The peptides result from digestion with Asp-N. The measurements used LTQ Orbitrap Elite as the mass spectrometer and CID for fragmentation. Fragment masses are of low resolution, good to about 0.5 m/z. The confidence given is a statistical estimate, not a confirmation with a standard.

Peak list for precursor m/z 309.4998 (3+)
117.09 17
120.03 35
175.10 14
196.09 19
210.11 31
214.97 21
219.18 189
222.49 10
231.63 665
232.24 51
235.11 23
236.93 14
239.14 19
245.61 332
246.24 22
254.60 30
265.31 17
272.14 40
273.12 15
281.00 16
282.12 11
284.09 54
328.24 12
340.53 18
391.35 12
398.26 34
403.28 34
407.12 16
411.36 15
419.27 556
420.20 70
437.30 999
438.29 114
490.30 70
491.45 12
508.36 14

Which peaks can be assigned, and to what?
* 120.03 = immonium F
* 219.18 = y4++
* 245.61 = b4++
* 254.60 = y5++
* 272.14 = b2
* 398.26 = b7++
* 419.27 = b3
* 420.20 = b3 M+1
* 437.30 = y4
* 438.29 = y4 M+1
* 490.30 = b4
* 491.45 = b4 M+1

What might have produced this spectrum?
DRFAPHAL (confident)

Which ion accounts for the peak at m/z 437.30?
m/z 437.30 = y4; the last 4 residues (PHAL), charge 1+.

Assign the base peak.
m/z 437.30 corresponds to y4, i.e. the last 4 residues (PHAL), charge 1+.

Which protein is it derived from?
Prolyl 3,4-dihydroxylase ofd1 (ofd1, Q11120), residues 11 to 18.